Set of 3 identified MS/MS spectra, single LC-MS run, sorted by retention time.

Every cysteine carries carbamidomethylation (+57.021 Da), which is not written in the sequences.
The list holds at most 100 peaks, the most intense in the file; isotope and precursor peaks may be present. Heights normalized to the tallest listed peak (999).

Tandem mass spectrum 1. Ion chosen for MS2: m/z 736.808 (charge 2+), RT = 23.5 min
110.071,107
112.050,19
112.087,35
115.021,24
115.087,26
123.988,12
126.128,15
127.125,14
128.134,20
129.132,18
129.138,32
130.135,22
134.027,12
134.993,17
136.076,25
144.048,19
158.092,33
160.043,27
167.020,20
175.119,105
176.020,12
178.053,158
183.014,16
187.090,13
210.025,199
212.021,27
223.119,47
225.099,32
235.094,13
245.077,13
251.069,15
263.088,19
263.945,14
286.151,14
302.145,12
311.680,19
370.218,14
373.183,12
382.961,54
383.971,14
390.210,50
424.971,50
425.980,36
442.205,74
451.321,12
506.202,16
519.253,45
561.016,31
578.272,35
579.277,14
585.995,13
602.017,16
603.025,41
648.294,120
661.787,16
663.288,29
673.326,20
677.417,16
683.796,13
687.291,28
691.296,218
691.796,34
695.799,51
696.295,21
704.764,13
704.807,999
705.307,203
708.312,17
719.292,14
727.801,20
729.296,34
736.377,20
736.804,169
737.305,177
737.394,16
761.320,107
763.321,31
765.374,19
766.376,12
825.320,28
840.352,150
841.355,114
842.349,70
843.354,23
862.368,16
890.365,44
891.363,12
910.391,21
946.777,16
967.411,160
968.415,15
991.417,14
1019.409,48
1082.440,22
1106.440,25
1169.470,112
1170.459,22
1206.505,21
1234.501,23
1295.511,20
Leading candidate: M(+15.99)RSDGFDEESQR, very high, 99%
Peak annotations: 704.807 is parent-CH4SO^2+; 705.307 is parent-CH4SO^2+ isotope; 737.305 is parent^2+ isotope; 736.804 is parent^2+; 967.411 is y_8; 648.294 is y_5; 1169.470 is y_10; 761.320 is b_7-CH4SO; 175.119 is y_1; 442.205 is b_4-CH4SO; 390.210 is y_3; 1019.409 is b_9-CH4SO; 519.253 is y_4; 890.365 is b_8-CH4SO; 112.087 is immonium R-NH3; 158.092 is y_1-NH3; 763.321 is y_6; 663.288 is y_11^2+; 825.320 is b_7; 1106.440 is b_10-CH4SO; 1234.501 is b_11-CH4SO; 1082.440 is y_9; 910.391 is y_7; 727.801 is parent-H2O^2+; 506.202 is b_4; 968.415 is y_8 isotope; 286.151 is y_2-NH3; 373.183 is y_3-NH3; 891.363 is b_8-CH4SO isotope

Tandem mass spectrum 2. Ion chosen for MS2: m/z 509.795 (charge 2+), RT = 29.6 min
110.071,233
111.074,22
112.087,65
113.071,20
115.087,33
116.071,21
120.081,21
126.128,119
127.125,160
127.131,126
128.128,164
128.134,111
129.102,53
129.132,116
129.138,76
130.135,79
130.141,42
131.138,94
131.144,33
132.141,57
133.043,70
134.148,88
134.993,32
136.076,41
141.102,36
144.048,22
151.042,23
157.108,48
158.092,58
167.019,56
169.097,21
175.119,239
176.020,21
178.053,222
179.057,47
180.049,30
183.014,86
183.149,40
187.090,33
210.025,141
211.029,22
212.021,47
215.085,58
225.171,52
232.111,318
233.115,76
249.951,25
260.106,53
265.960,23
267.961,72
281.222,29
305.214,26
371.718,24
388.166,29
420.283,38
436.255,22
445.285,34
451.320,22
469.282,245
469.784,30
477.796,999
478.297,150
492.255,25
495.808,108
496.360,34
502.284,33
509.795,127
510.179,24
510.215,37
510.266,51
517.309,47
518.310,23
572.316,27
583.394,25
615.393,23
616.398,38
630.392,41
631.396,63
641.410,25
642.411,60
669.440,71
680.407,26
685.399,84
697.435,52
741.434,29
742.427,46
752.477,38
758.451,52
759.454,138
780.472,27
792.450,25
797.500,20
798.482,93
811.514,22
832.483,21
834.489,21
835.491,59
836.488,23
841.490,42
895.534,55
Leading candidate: RIILSNM(+15.99)R, high, 90%
Peak annotations: 477.796 is parent-CH4SO^2+; 175.119 is y_1; 478.297 is parent-CH4SO^2+ isotope; 509.795 is parent^2+; 798.482 is y_7-CH4SO; 685.399 is y_6-CH4SO; 669.440 is a_6; 112.087 is immonium R-NH3; 158.092 is y_1-NH3; 697.435 is b_6; 157.108 is y_1-H2O; 496.360 is b_4; 572.316 is y_5-CH4SO; 780.472 is b_7-CH4SO; 680.407 is b_6-NH3; 583.394 is b_5

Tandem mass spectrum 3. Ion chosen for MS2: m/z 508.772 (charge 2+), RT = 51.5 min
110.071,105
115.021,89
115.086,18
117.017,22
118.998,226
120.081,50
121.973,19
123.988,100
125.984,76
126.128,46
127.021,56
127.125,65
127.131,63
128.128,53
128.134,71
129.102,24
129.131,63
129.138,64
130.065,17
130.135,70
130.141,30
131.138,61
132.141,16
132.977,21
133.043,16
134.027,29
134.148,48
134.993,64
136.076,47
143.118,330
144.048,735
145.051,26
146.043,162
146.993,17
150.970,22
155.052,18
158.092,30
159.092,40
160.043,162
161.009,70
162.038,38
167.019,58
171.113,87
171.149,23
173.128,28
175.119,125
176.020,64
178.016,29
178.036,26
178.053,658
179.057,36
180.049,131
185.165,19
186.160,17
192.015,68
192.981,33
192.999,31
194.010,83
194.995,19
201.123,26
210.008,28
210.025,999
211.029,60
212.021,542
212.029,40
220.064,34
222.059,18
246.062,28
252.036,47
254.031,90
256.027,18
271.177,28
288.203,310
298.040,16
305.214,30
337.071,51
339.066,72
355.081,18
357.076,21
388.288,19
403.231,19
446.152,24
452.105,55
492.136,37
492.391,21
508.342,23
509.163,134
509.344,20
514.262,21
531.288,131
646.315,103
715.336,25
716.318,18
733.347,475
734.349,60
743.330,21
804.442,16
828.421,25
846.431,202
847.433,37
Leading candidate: GLLSDQDLR, very high, 99%
Peak annotations: 733.347 is y_6; 143.118 is a_2; 288.203 is y_2; 846.431 is y_7; 531.288 is y_4; 175.119 is y_1; 646.315 is y_5; 171.113 is b_2; 734.349 is y_6 isotope; 847.433 is y_7 isotope; 158.092 is y_1-NH3; 271.177 is y_2-NH3; 715.336 is y_6-H2O; 828.421 is y_7-H2O; 446.152 is SDQD internal; 514.262 is y_4-NH3; 403.231 is y_3; 716.318 is y_6-NH3

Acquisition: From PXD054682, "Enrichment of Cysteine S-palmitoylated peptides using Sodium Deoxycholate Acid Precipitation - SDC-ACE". The study's record names Acyrthosiphon pisum and Mus musculus. Sample details: material: tissue membrane protein fraction (pooled TMT mix of six tissues); tmt channels: kidney, heart, brain, liver, brown adipose tissue, white adipose tissue (2 replicates each), tissue mixture; extract: SDC-ACE enriched de-palmitoylated peptides; method: TMTpro labelling, high pH RP fractionation, Orbitrap Exploris 480, HCD; fraction: high pH fraction 01. Digestion protease: trypsin. The peptide ions were fragmented by HCD.